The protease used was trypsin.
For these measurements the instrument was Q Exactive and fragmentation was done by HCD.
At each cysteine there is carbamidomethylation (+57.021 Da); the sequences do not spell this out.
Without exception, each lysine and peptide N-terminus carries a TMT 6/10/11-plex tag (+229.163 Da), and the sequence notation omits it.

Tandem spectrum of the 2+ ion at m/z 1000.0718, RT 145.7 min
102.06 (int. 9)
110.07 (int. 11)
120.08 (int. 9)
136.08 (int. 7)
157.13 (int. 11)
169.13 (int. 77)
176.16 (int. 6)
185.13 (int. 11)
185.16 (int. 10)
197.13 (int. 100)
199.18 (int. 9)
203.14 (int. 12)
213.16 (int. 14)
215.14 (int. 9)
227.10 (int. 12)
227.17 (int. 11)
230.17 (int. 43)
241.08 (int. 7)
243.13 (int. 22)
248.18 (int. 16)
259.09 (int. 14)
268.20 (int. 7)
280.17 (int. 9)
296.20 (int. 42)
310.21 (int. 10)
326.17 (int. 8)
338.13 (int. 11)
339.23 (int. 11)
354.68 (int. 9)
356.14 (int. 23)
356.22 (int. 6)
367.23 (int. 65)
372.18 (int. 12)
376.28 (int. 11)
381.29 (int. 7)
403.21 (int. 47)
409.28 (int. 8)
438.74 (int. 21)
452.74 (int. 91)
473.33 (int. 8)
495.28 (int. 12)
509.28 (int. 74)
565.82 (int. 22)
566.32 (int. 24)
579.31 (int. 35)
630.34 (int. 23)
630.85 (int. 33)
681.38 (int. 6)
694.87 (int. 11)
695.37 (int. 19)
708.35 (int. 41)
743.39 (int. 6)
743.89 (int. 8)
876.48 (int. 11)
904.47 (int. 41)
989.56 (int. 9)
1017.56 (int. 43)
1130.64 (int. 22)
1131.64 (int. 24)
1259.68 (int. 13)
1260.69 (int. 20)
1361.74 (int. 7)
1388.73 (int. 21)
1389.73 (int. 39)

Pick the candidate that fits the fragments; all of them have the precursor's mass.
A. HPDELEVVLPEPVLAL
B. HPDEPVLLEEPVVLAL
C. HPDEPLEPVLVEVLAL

(B)
Matched ions (b and y): 4 for A, 13 for B and 4 for C.

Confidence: confident, 99%
Peak labels: 102.06 -> E immonium; 110.07 -> H immonium; 185.13 -> y2-H2O; 203.14 -> y2; 230.17 -> tag ion; 296.20 -> PVV internal; 310.21 -> PVL internal; 326.17 -> EPV internal; 338.13 -> EEP-H2O internal; 339.23 -> a1; 356.14 -> EEP internal; 356.22 -> LLE internal; 367.23 -> b1; 372.18 -> LEE internal; 409.28 -> PVVL internal; 565.82 -> b8 2+; 566.32 -> b8 2+ M+1; 579.31 -> b3; 630.34 -> b9 2+; 630.85 -> b9 2+ M+1; 681.38 -> PVLLEE internal; 694.87 -> b10 2+; 708.35 -> b4; 743.39 -> b11 2+; 743.89 -> b11 2+ M+1; 876.48 -> a6; 904.47 -> b6; 989.56 -> a7; 1017.56 -> b7; 1130.64 -> b8; 1131.64 -> b8 M+1; 1259.68 -> b9; 1388.73 -> b10